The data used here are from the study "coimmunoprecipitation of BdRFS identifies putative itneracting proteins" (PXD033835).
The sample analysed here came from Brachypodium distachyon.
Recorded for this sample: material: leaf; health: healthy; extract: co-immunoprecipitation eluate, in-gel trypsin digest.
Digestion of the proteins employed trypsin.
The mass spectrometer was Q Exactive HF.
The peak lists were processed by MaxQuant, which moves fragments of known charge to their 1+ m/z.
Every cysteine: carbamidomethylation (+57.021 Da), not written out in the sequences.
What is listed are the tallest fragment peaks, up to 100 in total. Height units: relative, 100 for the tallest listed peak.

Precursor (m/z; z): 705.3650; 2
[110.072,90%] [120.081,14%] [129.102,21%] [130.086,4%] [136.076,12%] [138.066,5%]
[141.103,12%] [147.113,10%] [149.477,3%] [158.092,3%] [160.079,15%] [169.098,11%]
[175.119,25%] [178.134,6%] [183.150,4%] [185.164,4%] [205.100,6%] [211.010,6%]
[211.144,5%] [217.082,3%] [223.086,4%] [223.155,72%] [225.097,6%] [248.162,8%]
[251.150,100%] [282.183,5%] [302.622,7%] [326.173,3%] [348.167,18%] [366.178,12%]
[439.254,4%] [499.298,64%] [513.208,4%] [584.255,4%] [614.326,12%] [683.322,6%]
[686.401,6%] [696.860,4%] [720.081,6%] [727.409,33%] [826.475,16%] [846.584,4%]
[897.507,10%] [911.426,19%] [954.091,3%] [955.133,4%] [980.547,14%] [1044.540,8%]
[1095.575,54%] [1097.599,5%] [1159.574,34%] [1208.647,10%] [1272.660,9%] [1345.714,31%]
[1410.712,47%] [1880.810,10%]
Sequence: HLDM[+15.9949]AVLDGS[-18.0106]VVR
Estimated probability: 0.85
Alternatives: other, probability 0.15
Molecular formula: C60H100N18O19S; Calculated monoisotopic mass: 1408.7133 Da; Precursor error: +1.5 ppm; Matched intensity: 69%; Protein: Uncharacterized protein (LOC100827723, I1IQE0); Position in protein: 181-193; Taxon: Brachypodium distachyon; Observed mass: 1408.715 Da
Marked peaks: 110.072 H immonium, 141.103 S[-18.0106]V-CO internal, 158.092 y1-NH3, 169.098 S[-18.0106]V internal, 175.119 y1, 223.155 a2, 251.150 b2, 348.167 b3-H2O, 366.178 b3, 499.298 y5, 513.208 b4, 584.255 b5, 614.326 y6, 683.322 b6, 727.409 y7, 826.475 y8, 897.507 y9, 911.426 b8, 980.547 y10-CH4SO, 1044.540 y10, 1095.575 y11-CH4SO, 1159.574 y11, 1272.660 y12